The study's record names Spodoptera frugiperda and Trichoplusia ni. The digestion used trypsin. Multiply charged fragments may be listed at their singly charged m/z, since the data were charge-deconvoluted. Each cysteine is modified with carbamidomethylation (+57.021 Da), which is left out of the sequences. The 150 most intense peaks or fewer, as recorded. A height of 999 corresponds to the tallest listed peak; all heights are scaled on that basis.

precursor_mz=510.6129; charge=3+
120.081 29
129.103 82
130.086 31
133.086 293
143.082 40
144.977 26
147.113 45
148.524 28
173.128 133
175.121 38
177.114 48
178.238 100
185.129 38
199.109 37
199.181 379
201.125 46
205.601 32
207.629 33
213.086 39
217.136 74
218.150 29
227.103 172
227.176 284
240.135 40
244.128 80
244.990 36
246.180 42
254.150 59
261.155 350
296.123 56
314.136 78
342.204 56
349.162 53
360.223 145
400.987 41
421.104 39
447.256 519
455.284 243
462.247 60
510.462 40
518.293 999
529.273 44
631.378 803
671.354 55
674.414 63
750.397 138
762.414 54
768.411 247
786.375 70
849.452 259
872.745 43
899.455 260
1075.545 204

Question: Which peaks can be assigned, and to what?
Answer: 147.113 y1 | 261.155 y2 | 360.223 y3 | 447.256 y4 | 518.293 y5 | 631.378 y6 | 762.414 y7 | 849.452 y8 | 1075.545 y10 | 227.176 b2 | 455.284 b4 | 768.411 b7 | 899.455 b8 | 129.103 y1-18 | 130.086 y1-17 | 244.128 y2-17 | 529.273 y10-18^2 | 750.397 b7-18 | 199.181 a2 | 185.129 int LA | 199.109 int PE-28 | 213.086 int DP | 227.103 int PE | 296.123 int PES-18 | 314.136 int PES | 342.204 int LLD

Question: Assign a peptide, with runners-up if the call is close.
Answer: ILLDPESMLASVNK
Confidence: secure